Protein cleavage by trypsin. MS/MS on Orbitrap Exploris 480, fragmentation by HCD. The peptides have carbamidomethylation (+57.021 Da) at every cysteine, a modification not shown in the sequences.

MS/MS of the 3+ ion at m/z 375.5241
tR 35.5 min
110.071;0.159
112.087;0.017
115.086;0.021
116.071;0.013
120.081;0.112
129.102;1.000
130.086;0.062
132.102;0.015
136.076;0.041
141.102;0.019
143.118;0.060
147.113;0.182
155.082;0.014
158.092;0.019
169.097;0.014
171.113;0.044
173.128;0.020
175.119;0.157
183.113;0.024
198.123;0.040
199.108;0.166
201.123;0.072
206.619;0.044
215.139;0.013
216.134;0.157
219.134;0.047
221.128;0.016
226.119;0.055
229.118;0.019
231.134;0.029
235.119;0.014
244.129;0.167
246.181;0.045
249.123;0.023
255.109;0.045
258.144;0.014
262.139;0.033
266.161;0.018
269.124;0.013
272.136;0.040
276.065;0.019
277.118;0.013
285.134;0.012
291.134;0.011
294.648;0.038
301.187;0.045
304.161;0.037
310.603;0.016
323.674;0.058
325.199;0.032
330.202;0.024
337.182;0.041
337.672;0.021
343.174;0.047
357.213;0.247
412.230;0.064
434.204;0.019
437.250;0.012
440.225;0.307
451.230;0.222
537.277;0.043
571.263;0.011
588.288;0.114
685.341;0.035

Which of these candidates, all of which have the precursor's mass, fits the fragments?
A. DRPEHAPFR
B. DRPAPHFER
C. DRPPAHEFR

Candidate B. Series b and y, matched ions: 2 for A, 12 for B and 8 for C.

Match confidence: 99%
Matched peaks: 110.07 immonium H; 112.09 immonium R-NH3; 120.08 immonium F; 158.09 y1-NH3; 175.12 y1; 226.12 y3²⁺; 255.11 b2-NH3; 272.14 b2; 294.65 y4²⁺; 304.16 y2; 325.20 internal-RPA; 337.18 y8³⁺; 337.67 b6²⁺; 343.17 y5²⁺; 412.23 a4; 434.20 y3-NH3; 440.23 b4; 451.23 y3; 537.28 b5; 571.26 y4-NH3; 588.29 y4; 685.34 y5